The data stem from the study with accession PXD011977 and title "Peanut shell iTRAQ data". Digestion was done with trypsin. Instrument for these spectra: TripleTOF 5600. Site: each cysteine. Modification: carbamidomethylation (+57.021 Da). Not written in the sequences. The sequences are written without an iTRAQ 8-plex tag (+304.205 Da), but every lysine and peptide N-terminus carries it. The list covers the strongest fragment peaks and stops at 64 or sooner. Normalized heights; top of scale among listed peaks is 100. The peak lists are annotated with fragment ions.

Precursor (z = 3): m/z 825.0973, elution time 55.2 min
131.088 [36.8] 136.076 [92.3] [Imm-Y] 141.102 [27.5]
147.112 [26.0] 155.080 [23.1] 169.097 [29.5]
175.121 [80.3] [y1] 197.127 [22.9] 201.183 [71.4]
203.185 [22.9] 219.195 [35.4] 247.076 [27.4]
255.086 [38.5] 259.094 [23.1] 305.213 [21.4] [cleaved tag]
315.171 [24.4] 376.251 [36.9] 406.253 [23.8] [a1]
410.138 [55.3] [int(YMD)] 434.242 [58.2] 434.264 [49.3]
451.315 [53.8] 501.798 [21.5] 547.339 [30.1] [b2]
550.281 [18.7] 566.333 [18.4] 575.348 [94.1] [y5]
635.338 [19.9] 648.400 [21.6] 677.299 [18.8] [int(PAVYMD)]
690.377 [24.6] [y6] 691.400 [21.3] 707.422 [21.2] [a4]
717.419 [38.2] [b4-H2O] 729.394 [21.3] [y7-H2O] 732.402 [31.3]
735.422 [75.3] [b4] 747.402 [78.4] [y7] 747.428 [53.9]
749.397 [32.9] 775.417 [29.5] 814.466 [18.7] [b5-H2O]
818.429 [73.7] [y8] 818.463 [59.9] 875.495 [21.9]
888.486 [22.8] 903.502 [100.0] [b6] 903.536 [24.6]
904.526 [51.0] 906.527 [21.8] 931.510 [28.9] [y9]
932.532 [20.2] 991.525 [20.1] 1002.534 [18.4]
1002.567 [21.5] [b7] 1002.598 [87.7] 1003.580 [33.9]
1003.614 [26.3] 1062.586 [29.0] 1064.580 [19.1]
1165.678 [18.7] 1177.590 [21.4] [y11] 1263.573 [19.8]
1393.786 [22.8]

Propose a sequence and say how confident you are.
EITSPAVYMDMLAGDSSILR
ID confidence: 0.99

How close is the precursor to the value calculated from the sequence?
We calculate m/z 825.0922, so the error is +6.2 ppm.

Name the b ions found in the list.
b2, b4, b6 and b7.